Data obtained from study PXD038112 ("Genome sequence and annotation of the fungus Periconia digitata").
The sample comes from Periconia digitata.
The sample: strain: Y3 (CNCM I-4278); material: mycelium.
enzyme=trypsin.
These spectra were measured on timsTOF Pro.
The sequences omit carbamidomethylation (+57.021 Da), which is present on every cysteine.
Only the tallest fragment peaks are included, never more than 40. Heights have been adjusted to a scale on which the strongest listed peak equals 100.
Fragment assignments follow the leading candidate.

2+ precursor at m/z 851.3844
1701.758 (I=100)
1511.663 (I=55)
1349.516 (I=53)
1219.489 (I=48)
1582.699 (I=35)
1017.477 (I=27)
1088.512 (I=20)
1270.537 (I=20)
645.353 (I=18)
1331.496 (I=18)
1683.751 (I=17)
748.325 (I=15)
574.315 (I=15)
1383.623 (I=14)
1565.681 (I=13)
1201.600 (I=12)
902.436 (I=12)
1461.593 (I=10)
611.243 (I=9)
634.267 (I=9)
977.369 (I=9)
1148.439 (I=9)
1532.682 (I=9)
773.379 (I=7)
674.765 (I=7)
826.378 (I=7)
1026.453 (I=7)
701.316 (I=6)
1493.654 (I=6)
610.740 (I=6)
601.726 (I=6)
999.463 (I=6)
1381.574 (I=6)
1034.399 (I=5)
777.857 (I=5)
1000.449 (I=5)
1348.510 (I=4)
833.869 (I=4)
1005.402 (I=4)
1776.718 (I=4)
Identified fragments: 1701.758 is prec, 1511.663 is b_13, 1582.699 is b_14, 1270.537 is b_11, 1565.681 is b_14-NH3, 826.378 is b_7, 1026.453 is b_9, 1493.654 is b_13-H2O
ID: QHNLGFEEAEDIQAT (fairly high)
Mods: none
Share of listed intensity explained: 38%
Bond coverage: 5 of 14
Source protein: DUF1000-domain-containing protein (PDIGIT_LOCUS14650, A0A9W4UR37)
Residues: 252-266
Peptide ends: one end was not made by the enzyme
Stretches of unproven order: Q1-E7, E8-A9, E10-D11, I12-Q13